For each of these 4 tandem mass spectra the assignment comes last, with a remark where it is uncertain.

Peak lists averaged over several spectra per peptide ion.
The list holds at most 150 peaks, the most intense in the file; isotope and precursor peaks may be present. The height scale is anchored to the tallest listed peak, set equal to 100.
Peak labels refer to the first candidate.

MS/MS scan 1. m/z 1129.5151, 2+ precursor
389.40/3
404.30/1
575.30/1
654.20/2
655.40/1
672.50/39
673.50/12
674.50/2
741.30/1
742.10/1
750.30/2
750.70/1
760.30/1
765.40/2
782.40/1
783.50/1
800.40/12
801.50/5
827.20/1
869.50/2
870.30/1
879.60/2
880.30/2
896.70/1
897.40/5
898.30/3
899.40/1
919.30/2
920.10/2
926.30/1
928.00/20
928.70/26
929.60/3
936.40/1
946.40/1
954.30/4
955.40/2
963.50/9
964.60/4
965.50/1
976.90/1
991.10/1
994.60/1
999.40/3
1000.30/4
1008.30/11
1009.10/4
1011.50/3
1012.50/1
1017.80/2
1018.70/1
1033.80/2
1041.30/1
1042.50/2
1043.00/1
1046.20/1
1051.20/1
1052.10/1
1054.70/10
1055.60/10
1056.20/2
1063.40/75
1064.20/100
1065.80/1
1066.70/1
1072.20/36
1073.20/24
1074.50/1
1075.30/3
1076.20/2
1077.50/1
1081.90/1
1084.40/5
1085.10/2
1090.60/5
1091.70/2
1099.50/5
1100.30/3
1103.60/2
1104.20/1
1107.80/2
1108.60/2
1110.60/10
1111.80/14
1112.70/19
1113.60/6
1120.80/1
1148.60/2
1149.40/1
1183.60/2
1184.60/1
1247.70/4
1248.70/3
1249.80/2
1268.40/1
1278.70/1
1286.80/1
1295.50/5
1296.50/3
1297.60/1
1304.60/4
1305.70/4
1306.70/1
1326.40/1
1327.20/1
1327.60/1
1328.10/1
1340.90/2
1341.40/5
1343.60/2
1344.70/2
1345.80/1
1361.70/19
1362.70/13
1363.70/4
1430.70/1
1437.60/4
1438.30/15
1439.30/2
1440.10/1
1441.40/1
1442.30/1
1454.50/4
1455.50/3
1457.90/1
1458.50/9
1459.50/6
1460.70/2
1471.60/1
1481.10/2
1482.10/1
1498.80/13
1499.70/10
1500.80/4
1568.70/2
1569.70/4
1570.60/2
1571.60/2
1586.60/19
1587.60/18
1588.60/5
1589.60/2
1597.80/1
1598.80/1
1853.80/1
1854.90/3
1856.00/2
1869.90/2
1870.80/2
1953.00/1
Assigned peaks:
389.40	y3
672.50	y6
800.40	y7
963.50	y8
1110.60	y9
1247.70	y10
1304.60	y11
1361.70	y12
1498.80	y13
1854.90	y16
928.00	y16^2+
1008.30	y17^2+
1072.20	y18^2+
897.40	b7
954.30	b8
1011.50	b9
1295.50	b11
1458.50	b12
1586.60	b13
1869.90	b16
654.20	y6-H2O
1343.60	y12-H2O
1063.40	y18-H2O^2+
880.30	b7-NH3
1569.70	b13-NH3
673.50	y6 13C
801.50	y7 13C
898.30	b7 13C
955.40	b8 13C
964.60	y8 13C
1012.50	b9 13C
1248.70	y10 13C
1296.50	b11 13C
1305.70	y11 13C
1362.70	y12 13C
1459.50	b12 13C
1499.70	y13 13C
1570.60	b13-NH3 13C
1587.60	b13 13C
1856.00	y16 13C
1870.80	b16 13C
Peptide call: DQC[+57.0215]PC[+57.0215]VHGGHFYKPGETIR
Chance of being right: 0.99
Close rivals: none

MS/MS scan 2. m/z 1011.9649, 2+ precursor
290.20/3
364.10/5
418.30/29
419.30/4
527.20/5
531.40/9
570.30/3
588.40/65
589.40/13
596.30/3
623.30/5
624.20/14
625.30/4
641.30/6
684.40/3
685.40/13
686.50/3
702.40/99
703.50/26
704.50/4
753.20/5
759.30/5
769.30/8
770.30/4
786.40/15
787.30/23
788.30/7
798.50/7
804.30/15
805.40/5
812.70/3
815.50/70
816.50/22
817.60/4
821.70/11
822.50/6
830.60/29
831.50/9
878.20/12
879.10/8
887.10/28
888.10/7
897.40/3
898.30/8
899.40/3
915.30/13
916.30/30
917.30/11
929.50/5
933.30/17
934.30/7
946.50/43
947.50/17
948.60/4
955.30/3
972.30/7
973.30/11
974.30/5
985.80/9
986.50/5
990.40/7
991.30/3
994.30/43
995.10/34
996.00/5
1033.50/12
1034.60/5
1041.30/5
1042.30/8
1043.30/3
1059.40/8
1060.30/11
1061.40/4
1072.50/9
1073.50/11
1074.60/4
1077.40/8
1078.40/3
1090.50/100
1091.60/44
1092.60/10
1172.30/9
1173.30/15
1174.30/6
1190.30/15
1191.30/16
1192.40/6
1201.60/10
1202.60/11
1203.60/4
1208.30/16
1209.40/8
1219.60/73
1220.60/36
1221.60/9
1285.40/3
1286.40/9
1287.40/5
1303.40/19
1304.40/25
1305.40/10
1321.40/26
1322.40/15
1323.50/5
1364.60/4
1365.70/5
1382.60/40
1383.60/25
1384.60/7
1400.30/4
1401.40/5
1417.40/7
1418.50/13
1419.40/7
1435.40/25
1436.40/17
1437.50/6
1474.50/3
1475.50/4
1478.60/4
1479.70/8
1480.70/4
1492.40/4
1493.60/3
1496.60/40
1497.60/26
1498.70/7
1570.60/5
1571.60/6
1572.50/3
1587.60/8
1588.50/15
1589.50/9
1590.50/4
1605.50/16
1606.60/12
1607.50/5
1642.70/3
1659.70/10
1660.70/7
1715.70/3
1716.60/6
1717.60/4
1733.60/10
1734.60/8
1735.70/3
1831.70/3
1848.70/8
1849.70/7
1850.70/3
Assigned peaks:
290.20	y2
418.30	y3
531.40	y4
588.40	y5
702.40	y6
815.50	y7
946.50	y8
1033.50	y9
1090.50	y10
1219.60	y11
1382.60	y12
1496.60	y13
1659.70	y14
830.60	y14^2+
887.10	y15^2+
364.10	b3
527.20	b4
641.30	b5
804.30	b6
933.30	b7
990.40	b8
1077.40	b9
1321.40	b11
1848.70	b16
570.30	y5-H2O
684.40	y6-H2O
685.40	y6-NH3
798.50	y7-NH3
929.50	y8-NH3
1072.50	y10-H2O
1073.50	y10-NH3
1201.60	y11-H2O
1202.60	y11-NH3
1364.60	y12-H2O
1365.70	y12-NH3
1478.60	y13-H2O
1479.70	y13-NH3
1642.70	y14-NH3
623.30	b5-H2O
624.20	b5-NH3
786.40	b6-H2O
787.30	b6-NH3
915.30	b7-H2O
916.30	b7-NH3
973.30	b8-NH3
1059.40	b9-H2O
1060.30	b9-NH3
1418.50	b12-NH3
1587.60	b14-H2O
1715.70	b15-H2O
419.30	y3 13C
589.40	y5 13C
625.30	b5-NH3 13C
686.50	y6-NH3 13C
703.50	y6 13C
788.30	b6-NH3 13C
805.40	b6 13C
816.50	y7 13C
917.30	b7-NH3 13C
934.30	b7 13C
947.50	y8 13C
974.30	b8-NH3 13C
991.30	b8 13C
1034.60	y9 13C
1061.40	b9-NH3 13C
1074.60	y10-NH3 13C
1078.40	b9 13C
1091.60	y10 13C
1203.60	y11-NH3 13C
1220.60	y11 13C
1322.40	b11 13C
1383.60	y12 13C
1419.40	b12-NH3 13C
1480.70	y13-NH3 13C
1497.60	y13 13C
1660.70	y14 13C
1849.70	b16 13C
Peptide call: SYLYNYEGSMLNGLQDR
Chance of being right: 0.99
Close rivals: none

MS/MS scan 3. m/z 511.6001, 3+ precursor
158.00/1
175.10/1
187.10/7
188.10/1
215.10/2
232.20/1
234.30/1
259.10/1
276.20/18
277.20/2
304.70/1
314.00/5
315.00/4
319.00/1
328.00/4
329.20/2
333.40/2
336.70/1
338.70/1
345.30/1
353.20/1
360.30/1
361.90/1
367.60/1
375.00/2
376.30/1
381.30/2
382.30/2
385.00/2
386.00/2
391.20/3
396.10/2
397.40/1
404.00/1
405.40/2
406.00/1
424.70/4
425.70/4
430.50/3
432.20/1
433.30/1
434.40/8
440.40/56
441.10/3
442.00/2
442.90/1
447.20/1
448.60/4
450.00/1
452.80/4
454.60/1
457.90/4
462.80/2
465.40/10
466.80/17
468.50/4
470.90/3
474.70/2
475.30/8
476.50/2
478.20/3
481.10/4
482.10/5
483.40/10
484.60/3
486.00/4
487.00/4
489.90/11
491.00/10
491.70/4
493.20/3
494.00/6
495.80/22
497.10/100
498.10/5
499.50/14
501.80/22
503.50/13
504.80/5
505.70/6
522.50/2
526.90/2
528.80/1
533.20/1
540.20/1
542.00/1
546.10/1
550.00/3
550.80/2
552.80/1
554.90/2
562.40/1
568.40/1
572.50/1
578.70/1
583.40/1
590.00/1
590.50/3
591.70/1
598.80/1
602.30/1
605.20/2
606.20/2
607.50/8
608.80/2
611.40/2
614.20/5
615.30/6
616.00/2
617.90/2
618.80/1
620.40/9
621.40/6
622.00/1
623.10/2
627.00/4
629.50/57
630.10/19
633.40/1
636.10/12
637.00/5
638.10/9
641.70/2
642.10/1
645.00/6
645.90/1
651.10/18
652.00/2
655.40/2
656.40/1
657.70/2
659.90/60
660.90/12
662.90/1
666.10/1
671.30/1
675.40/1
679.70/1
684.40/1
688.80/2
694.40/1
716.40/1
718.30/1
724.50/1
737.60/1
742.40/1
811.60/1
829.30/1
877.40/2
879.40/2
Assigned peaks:
440.40	y9^2+
629.50	y13^2+
276.20	b2
620.40	y13-H2O^2+
Peptide call: FQPPPSGPPVPEAGR
Chance of being right: 0.75
Close rivals: none

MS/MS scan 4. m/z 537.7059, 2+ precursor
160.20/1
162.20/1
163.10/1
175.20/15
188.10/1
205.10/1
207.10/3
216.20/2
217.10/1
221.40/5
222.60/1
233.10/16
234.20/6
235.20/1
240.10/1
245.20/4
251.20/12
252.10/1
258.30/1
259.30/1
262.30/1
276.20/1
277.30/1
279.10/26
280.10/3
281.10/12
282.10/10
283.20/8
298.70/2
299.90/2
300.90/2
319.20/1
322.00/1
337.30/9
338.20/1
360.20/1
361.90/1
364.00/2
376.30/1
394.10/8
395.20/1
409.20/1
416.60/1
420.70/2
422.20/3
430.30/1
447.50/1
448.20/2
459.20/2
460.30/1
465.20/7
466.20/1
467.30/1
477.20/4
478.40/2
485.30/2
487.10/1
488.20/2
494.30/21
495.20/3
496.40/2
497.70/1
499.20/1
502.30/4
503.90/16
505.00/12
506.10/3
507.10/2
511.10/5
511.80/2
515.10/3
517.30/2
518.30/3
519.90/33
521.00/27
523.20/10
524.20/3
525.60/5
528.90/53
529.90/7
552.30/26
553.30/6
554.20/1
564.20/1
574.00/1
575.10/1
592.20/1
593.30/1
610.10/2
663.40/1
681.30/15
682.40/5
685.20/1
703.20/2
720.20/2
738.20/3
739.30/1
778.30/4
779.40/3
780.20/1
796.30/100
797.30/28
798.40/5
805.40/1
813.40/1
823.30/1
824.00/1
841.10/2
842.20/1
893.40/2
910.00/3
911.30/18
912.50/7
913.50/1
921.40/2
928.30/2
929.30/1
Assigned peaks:
234.20	y2
337.30	y3
465.20	y4
233.10	y4^2+
552.30	y5
681.30	y6
796.30	y7
911.30	y8
279.10	b2
394.10	b3
523.20	b4
738.20	b6
448.20	y4-NH3
778.30	y7-H2O
893.40	y8-H2O
720.20	b6-H2O
251.20	a2
528.90	parent-H2O^2+
395.20	b3 13C
466.20	y4 13C
524.20	b4 13C
553.30	y5 13C
682.40	y6 13C
739.30	b6 13C
779.40	y7-H2O 13C
797.30	y7 13C
Peptide call: YDDESQCSK
Chance of being right: 0.99
Close rivals: none

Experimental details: The sample comes from Gallus gallus. The fragmentation method was CID. Fragment tolerance: 0.5 m/z.